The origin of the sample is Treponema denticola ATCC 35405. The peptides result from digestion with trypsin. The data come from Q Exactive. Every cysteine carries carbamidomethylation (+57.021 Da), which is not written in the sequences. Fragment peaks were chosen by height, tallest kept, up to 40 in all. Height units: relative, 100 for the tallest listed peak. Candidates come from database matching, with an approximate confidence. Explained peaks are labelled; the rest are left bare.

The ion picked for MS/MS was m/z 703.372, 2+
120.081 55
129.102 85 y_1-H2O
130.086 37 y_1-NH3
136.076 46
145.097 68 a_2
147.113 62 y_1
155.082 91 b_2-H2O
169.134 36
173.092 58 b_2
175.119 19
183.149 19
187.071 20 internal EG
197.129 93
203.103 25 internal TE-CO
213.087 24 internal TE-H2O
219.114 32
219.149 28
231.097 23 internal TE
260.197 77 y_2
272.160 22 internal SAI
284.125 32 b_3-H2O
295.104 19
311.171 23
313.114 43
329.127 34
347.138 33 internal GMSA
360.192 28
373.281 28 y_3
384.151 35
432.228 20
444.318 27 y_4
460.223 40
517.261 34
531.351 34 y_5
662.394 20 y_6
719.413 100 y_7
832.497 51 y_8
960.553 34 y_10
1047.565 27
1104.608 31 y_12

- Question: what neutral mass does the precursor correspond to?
  Using (m/z − 1.00728) × 2, the mass is 1404.729 Da.

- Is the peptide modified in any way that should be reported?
  No, none to report.

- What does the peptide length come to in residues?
  Length: 15 residues.

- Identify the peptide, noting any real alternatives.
  ATEGSGALGMSAILK - almost certain

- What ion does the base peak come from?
  m/z 719.413 = y_7; the last 7 residues (GMSAILK), charge 1+.

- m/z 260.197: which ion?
  The peak at m/z 260.197 comes from y_2, that is, the last 2 residues (LK), charge 1+.